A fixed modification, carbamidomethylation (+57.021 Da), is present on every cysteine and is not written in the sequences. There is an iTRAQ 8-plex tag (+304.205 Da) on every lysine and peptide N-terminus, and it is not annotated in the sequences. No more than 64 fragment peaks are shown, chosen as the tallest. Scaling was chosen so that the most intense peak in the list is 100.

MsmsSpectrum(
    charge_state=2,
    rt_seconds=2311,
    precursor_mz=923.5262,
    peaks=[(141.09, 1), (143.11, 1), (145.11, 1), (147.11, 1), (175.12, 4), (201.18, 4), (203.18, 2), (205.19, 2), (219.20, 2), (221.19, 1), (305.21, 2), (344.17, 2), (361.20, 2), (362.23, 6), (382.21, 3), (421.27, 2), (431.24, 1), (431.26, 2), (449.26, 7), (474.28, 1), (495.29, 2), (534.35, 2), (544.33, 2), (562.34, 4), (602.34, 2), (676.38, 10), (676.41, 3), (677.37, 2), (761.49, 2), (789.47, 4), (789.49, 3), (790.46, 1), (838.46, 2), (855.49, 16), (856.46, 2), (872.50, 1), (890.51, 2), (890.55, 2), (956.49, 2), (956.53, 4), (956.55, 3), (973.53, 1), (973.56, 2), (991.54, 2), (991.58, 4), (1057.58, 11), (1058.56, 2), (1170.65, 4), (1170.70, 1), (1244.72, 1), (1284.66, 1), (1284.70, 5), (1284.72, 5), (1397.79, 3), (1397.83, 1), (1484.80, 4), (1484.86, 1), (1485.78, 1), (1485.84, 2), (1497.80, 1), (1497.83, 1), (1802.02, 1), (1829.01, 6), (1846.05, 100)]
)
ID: GSLNITTPGVQIWR, probability 99%
Elemental formula: C76[13C]7H136N23[15N]O23
Mass error: -2.0 ppm
Intensity explained: 78%
Backbone bonds with an ion: 11 of 13
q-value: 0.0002
Protein match: Villin-1 (VIL1, A0ABI7YPH3)
Protein positions: 10-23
Protein's organism: Felis catus
Neutral mass: 1845.038 Da
Order not shown by the fragments: P8-V10
Assigned peaks: p (1846.05), y7 (855.49), y9 (1057.58), b4 (676.38), b2 (449.26), b1 (362.23), y11 (1284.70), b5 (789.47), y8 (956.53), b7 (991.58), y10 (1170.65), b3 (562.34), y1 (175.12), y13 (1484.80), int(PGVQ) (382.21), y12 (1397.79), a3 (534.35), y7-NH3 (838.46), y4 (602.34), b7-H2O (973.56), b2-H2O (431.26), b12 (1485.84), b6 (890.51), a2 (421.27), y2 (361.20), int(PGVQI) (495.29), y2-NH3 (344.17), b3-H2O (544.33), whole tag (305.21), b10 (1244.72), b6-H2O (872.50), y3 (474.28)

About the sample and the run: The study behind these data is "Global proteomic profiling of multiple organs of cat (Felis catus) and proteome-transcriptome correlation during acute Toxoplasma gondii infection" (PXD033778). Organism(s): Felis catus. Proteolysis: trypsin. Spectra were acquired on TripleTOF 5600.